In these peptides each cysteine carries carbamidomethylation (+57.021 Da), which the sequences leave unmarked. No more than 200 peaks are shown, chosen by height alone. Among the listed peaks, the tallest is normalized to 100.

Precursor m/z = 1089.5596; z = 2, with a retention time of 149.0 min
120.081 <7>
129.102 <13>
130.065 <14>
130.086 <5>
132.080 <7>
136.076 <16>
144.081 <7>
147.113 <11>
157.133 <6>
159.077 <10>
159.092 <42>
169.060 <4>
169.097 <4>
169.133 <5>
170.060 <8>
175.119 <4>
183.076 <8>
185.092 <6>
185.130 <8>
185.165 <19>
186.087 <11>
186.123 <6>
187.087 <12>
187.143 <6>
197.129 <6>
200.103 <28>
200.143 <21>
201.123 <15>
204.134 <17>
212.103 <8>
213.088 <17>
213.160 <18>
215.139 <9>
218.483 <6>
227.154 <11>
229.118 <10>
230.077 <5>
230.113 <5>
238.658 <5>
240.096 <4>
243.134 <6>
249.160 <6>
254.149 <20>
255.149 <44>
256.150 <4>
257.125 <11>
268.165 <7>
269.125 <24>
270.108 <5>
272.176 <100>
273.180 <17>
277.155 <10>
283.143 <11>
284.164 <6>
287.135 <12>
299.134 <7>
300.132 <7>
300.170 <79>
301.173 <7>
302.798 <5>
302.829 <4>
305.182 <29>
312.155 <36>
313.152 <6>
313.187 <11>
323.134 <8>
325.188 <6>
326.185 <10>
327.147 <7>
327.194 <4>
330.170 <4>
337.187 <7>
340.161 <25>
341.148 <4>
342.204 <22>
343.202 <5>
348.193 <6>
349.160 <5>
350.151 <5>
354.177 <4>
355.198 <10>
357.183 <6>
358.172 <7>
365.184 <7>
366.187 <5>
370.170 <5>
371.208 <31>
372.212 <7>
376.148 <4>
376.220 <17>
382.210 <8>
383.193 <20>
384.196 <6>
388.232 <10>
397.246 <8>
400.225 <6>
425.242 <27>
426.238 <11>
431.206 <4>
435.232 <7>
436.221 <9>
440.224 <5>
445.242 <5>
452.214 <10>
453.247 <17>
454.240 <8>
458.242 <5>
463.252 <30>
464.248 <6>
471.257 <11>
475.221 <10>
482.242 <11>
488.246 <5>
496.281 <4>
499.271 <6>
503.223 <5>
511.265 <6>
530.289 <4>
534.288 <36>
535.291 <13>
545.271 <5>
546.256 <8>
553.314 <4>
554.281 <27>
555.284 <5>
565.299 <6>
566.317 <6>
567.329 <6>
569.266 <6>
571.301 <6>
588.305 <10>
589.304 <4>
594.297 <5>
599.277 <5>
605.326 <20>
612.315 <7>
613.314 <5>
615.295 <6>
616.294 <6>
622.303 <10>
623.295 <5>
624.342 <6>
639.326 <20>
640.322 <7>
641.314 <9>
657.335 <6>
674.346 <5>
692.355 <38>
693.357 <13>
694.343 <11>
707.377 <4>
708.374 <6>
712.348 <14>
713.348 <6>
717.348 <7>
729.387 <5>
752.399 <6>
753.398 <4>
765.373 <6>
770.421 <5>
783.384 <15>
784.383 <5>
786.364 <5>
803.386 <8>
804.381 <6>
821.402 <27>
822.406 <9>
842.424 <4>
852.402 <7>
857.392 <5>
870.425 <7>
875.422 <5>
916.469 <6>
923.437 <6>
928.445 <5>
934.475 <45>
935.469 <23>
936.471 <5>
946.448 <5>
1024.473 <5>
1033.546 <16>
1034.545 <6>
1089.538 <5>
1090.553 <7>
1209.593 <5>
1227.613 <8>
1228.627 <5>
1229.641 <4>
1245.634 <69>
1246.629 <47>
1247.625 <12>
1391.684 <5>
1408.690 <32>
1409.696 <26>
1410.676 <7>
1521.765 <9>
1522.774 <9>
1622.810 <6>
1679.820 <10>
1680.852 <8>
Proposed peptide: WLAQGTIYPDVIESAASATGK, confident, 99%
Mods: none
Elemental formula: C98H152N24O32
Explained intensity: 60%
Cleavages seen: 18 of 20
Organism: Proteus mirabilis
Order not fixed by the main ion series: W1-L2, P9-D10
Fragment annotation: 129.102 -> y1-H2O, 130.086 -> y1-NH3, 136.076 -> imm. Y, 147.113 -> y1, 157.133 -> int LA-CO, 159.077 -> int GT, 159.092 -> imm. W, 185.092 -> int PD-CO, 185.130 -> int LA, 185.165 -> int VI-CO, 186.087 -> int QG, 186.123 -> y2-H2O, 187.143 -> int TI-CO, 197.129 -> int TI-H2O, 200.103 -> int AQ, 204.134 -> y2, 212.103 -> int SAA-H2O, 213.088 -> int PD, 213.160 -> int VI, 215.139 -> int TI, 230.113 -> int SAA, 243.134 -> int IE, 249.160 -> int IY-CO, 257.125 -> int AQG, 269.125 -> int QGT-H2O, 272.176 -> a2, 273.180 -> a2 isotope, 277.155 -> int IY, 287.135 -> int QGT, 300.170 -> b2, 301.173 -> b2 isotope, 305.182 -> y3, 312.155 -> int PDV, 313.187 -> int LAQ, 342.204 -> int VIE, 358.172 -> int AQGT, 371.208 -> b3, 372.212 -> b3 isotope, 376.148 -> int YPD, 376.220 -> y4, 425.242 -> int PDVI, 445.242 -> y5-H2O, 463.252 -> y5, 475.221 -> int YPDV, 482.242 -> b4-NH3, 499.271 -> b4, 534.288 -> y6, 535.291 -> y6 isotope, 554.281 -> int PDVIE, 555.284 -> int PDVIE isotope, 588.305 -> y7-NH3, 589.304 -> y7-NH3 isotope, 605.326 -> y7, 639.326 -> b6-H2O, 641.314 -> int PDVIES, 657.335 -> b6, 674.346 -> y8-H2O, 692.355 -> y8, 693.357 -> y8 isotope, 752.399 -> b7-H2O, 753.398 -> b7-H2O isotope, 770.421 -> b7, 803.386 -> y9-H2O, 821.402 -> y9, 822.406 -> y9 isotope, 916.469 -> b8-NH3, 934.475 -> y10, 1033.546 -> y11, 1034.545 -> y11 isotope, 1227.613 -> b11-NH3, 1228.627 -> b11-NH3 isotope, 1245.634 -> y13, 1246.629 -> y13 isotope, 1247.625 -> y13 2nd isotope, 1391.684 -> y14-NH3, 1408.690 -> y14, 1409.696 -> y14 isotope, 1521.765 -> y15, 1522.774 -> y15 isotope, 1622.810 -> y16, 1679.820 -> y17

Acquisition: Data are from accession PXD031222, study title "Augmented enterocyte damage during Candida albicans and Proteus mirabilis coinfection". Organisms in this study: Candida albicans and Proteus mirabilis HI4320. The study asks why coinfection of enterocytes with Candida albicans and Proteus mirabilis causes more host cell damage than either microbe alone. For proteomics, P. mirabilis was grown in plain cell culture medium (KBM) or in Candida-conditioned KBM (CCM) for 5 h. Bacterial pellets (proteome) and supernatants (secretome) were analysed to compare hemolysin HpmA abundance. Conditions of this sample: strain: HI4320; medium: KBM cell culture medium; treatment: none (unconditioned medium); time: 5 h. The digestion used trypsin. Instrument: Q Exactive HF.